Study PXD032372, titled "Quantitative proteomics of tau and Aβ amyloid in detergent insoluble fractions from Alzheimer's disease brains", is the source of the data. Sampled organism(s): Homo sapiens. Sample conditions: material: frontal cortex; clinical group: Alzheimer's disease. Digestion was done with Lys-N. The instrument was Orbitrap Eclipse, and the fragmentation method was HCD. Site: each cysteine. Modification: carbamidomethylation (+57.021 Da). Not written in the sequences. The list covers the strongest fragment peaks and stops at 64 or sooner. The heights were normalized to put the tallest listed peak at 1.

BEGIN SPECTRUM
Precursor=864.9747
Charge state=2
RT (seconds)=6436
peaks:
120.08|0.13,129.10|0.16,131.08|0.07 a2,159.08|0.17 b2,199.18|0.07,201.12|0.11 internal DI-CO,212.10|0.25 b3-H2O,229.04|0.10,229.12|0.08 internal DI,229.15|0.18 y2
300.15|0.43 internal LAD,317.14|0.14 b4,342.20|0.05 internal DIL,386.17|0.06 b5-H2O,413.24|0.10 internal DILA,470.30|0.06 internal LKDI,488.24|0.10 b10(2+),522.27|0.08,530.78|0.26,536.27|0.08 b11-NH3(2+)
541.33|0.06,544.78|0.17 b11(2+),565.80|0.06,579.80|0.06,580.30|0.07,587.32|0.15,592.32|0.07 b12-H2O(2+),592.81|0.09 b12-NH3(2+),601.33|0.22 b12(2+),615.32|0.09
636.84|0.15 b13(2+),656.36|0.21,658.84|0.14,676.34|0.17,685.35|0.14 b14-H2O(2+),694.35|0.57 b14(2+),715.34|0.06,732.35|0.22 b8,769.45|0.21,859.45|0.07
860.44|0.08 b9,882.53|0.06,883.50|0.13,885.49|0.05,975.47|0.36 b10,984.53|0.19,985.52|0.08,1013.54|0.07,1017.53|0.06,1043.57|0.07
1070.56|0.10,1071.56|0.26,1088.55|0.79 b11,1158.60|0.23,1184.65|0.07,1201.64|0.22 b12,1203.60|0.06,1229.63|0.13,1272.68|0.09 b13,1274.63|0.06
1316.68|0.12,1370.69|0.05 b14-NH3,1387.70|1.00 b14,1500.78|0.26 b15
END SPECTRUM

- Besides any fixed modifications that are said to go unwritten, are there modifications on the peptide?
  None.

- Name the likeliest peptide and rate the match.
  #1 ASASSTNLKDILADLIP (very likely, 90%)